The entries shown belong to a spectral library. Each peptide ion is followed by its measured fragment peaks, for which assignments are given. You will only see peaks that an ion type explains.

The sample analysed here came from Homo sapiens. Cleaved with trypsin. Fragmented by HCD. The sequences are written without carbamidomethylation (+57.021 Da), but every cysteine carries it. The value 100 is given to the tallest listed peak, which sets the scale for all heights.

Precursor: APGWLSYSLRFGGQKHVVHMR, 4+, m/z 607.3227
141.102 38 = a2
155.081 9 = internal PG
159.092 14 = immonium W
169.097 25 = b2
175.119 11 = y1
216.113 10 = internal GW-CO
226.118 11 = b3
237.135 7 = internal HV
244.108 23 = internal GW
341.160 20 = internal PGW
384.203 27 = a4
389.710 52 = y6²⁺
412.198 25 = b4
443.217 11 = y3
454.246 9 = internal PGWL
497.287 6 = a5
525.282 10 = b5
542.287 43 = y4
589.563 77 = y20⁴⁺
589.813 100 = y20⁴⁺+i
590.063 98 = y20⁴⁺+2i
605.657 11 = y15³⁺
634.669 37 = y16³⁺
641.355 32 = y5
672.363 68 = y17³⁺
734.389 20 = y18³⁺
753.396 82 = y19³⁺
778.414 18 = y6
785.749 8 = y20³⁺
824.932 6 = b15²⁺
825.434 10 = b15²⁺+i
826.449 5 = y14²⁺
951.499 15 = y16²⁺
1008.044 7 = y17²⁺
1008.538 9 = y17²⁺+i
Assignment confidence: high, 99%

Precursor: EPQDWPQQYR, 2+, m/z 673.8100
136.076 1 = immonium Y
159.092 6 = immonium W
175.120 5 = y1
199.109 1 = a2
209.093 8 = b2-H2O
226.119 4 = internal PQ
244.094 15 = internal QD
302.115 1 = internal DW
337.152 23 = b3-H2O
338.187 6 = y2
341.147 1 = internal PQD
346.181 4 = y5²⁺
354.179 4 = internal PQQ
430.175 1 = internal QDW
452.179 34 = b4-H2O
466.245 6 = y3
551.761 2 = y8-H2O²⁺
594.301 7 = y4
609.296 3 = y9²⁺
638.261 9 = b5-H2O
691.354 100 = y5
877.433 16 = y6
992.460 11 = y7
1120.521 4 = y8
Assignment confidence: high, 99%